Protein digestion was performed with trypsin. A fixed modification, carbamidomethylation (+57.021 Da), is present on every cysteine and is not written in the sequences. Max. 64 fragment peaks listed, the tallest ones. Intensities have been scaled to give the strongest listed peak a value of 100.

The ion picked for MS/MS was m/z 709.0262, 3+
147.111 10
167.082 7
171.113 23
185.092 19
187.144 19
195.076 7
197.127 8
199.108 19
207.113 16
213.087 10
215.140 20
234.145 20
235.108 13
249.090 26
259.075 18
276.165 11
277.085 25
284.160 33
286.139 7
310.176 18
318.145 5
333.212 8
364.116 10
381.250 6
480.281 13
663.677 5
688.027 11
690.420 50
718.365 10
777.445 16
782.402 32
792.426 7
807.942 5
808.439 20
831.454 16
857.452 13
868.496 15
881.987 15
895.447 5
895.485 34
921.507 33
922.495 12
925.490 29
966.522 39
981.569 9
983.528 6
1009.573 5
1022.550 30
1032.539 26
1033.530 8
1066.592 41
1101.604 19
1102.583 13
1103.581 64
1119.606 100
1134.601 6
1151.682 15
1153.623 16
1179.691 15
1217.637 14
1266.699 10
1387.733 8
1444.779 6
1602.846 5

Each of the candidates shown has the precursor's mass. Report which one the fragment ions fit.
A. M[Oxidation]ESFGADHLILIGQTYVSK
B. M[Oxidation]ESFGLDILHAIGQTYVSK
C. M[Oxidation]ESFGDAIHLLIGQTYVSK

B: M[Oxidation]ESFGLDILHAIGQTYVSK.

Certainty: near certain
Peaks accounted for:
147.111	y(1) +K
234.145	y(2) +S
333.212	y(3) +V
782.402	y(7)
895.485	y(8) +I
966.522	y(9) +A
1103.581	y(10) +H
1444.779	y(13) +DIL
807.942	y(15) 2+ +GL
277.085	b(2) +M[Oxidation]E
364.116	b(3) +S
213.087	b(2)-CH4SO
259.075	b(2)-H2O
249.090	a(2)
286.139	internal GLD
Looks chimeric with: ITSFSPTPTRPFVLGLPTGSSPLGIYK, charge 4, m/z 709.14; its peaks: b(2) 215.140, y(2) 310.176, y(4) 480.281, y(6) 690.420, y(7) 777.445, y(9) 921.507, y(10) 1022.550, y(11) 1119.606